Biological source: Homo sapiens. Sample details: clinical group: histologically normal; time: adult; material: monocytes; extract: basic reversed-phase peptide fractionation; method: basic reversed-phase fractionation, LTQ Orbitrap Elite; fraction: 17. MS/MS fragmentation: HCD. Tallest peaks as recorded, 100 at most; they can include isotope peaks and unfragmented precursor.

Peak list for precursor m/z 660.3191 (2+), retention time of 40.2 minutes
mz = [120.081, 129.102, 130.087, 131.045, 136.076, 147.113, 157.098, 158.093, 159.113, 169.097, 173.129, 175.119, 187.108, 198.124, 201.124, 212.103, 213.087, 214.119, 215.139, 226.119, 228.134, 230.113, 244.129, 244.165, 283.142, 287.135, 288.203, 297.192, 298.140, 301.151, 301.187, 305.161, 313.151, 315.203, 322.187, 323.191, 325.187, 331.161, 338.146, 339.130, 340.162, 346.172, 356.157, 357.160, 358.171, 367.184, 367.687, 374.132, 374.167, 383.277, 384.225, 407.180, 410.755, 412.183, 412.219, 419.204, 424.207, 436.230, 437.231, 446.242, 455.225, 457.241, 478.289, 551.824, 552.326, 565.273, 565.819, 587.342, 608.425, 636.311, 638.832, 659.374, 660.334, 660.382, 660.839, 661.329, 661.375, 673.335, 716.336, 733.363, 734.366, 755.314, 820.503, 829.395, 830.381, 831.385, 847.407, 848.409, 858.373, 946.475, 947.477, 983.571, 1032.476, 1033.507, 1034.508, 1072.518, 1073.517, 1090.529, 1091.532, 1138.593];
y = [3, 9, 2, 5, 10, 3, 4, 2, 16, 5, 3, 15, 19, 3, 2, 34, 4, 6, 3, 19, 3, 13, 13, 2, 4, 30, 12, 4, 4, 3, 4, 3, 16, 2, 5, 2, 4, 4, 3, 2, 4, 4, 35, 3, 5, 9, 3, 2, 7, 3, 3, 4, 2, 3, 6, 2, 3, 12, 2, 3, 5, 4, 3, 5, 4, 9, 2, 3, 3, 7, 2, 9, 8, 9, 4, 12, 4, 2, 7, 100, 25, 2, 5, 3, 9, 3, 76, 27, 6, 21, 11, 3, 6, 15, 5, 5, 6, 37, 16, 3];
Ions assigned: 175.119 y1, 322.187 y2, 436.230 y3, 565.273 y4, 636.311 y5, 733.363 y6, 367.184 y6++, 847.407 y7, 424.207 y7++, 946.475 y8, 1033.507 y9, 1090.529 y10, 131.045 b1, 230.113 b2, 287.135 b3, 374.167 b4, 158.093 y1-NH3, 305.161 y2-NH3, 419.204 y3-NH3, 716.336 y6-NH3, 829.395 y7-H2O, 830.381 y7-NH3, 1072.518 y10-H2O, 212.103 b2-H2O, 356.157 b4-H2O, 455.225 b5-H2O, 346.172 a4, 129.102 int VG-CO, 157.098 int VG, 159.113 int SV-CO, 169.097 int PA, 187.108 int SV, 214.119 int VN, 226.119 int VGS-H2O, 244.129 int VGS, 283.142 int NPA, 298.140 int PAE, 301.151 int SVN, 358.171 int GSVN, 412.183 int NPAE, 120.081 imm. F, 323.191 y2 isotope, 357.160 b4-H2O isotope, 367.687 y6++ isotope, 437.231 y3 isotope, 734.366 y6 isotope, 831.385 y7-NH3 isotope, 848.409 y7 isotope, 947.477 y8 isotope, 1034.508 y9 isotope, 1073.517 y10-H2O isotope, 1091.532 y10 isotope
Best match: [+43.0058]-SVGSVNPAENFR
Confidence: very strong, 99%
Close rivals: none
Modified residues: carbamylation on the N-terminus; Precursor error: -2.2 ppm; Backbone bonds with an ion: 11 of 11; Organism: Homo sapiens